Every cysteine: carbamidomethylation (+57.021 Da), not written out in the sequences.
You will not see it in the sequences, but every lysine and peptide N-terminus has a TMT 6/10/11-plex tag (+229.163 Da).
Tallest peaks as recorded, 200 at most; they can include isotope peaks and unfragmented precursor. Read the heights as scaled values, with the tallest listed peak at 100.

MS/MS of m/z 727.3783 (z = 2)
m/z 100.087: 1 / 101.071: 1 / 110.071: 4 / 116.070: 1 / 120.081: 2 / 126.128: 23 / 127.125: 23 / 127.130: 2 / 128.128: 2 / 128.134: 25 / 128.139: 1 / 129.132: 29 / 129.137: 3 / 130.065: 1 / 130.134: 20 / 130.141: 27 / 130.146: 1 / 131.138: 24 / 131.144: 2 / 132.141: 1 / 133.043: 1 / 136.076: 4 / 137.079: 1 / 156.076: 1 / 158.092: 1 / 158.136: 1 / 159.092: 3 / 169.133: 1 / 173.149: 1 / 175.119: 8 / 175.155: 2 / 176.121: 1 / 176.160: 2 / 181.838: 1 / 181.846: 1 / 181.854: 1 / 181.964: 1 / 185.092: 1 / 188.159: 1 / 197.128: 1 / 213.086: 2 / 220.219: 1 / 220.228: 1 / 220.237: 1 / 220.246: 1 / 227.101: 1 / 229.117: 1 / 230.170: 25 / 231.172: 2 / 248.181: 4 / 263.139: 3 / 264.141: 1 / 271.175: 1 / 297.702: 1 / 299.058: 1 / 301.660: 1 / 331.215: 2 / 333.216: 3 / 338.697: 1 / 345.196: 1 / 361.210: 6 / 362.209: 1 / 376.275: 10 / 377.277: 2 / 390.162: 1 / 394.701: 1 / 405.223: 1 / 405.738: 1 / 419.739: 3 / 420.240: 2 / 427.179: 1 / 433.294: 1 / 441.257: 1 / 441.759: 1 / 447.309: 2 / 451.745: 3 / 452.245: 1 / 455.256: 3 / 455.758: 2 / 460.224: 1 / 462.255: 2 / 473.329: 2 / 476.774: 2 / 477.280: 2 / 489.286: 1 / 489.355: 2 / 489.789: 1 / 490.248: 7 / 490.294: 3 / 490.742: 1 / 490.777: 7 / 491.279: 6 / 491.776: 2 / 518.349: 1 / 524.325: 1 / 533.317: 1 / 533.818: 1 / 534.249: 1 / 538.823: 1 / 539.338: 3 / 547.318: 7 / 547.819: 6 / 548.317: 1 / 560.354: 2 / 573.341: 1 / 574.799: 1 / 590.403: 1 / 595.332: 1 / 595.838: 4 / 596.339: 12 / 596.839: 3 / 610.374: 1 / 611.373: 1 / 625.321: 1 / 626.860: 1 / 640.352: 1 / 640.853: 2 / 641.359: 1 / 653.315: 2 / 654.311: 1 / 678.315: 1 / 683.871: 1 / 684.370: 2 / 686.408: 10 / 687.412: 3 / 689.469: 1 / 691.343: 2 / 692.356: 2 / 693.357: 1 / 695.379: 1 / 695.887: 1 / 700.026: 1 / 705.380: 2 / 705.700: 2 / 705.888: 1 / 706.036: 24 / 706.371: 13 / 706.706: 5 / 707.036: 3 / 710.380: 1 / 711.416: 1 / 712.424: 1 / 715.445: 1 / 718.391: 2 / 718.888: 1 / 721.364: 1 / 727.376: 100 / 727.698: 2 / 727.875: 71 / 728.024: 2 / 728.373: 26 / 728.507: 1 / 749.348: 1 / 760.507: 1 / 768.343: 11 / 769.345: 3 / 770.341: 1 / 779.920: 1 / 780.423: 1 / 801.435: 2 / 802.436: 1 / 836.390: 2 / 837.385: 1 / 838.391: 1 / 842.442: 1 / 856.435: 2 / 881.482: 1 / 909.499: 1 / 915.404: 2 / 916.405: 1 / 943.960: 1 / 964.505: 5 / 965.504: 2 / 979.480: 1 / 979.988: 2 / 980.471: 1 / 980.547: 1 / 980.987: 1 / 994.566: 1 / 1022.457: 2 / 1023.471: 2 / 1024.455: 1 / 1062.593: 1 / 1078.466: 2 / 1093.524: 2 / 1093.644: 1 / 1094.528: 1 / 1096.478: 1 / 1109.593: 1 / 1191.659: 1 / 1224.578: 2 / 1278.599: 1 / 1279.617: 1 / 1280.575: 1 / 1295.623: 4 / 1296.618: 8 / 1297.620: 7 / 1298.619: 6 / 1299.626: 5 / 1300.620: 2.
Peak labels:
120.081 immonium F
126.128 reporter
127.125 reporter
127.130 reporter
128.128 reporter
128.134 reporter
128.139 reporter
129.132 reporter
129.137 reporter
130.134 reporter
130.141 reporter
130.146 reporter
131.138 reporter
131.144 reporter
132.141 reporter M+1
136.076 immonium Y
137.079 immonium Y M+1
230.170 intact tag
231.172 intact tag M+1
333.216 a1
361.210 b1
376.275 y1
377.277 y1 M+1
462.255 a2
490.248 b2
539.338 y2
625.321 a3
653.315 b3
686.408 y3
687.412 y3 M+1
727.376 p++
727.875 p++ M+1
728.373 p++ M+2
768.343 b4
769.345 b4 M+1
801.435 y4
802.436 y4 M+1
915.404 b5
916.405 b5 M+1
964.505 y5
965.504 y5 M+1
1078.466 b6
Rank 1: MEYDFYK
Certainty: 0.99
PTMs: only the fixed ones
Formula: C63[13C]8H102N10[15N]2O18S
Theoretical neutral mass: 1452.7365 Da
Share of listed intensity explained: 62%
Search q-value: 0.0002
Protein: Aminopeptidase (DQK91_10095, A0A6P1ZL25)
Protein positions: 68-74
Species: Oceanidesulfovibrio marinus
Observed mass: 1452.742 Da
Residues whose order the peaks leave open: none

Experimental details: The sample derives from Oceanidesulfovibrio marinus. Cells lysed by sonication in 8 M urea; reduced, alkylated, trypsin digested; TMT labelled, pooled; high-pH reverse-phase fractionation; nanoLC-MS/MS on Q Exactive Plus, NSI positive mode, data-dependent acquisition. Sample conditions: run type: fraction series; strain: CS1; material: cells. Digestion was done with trypsin. Instrument used: Q Exactive Plus. Fragmentation used: HCD.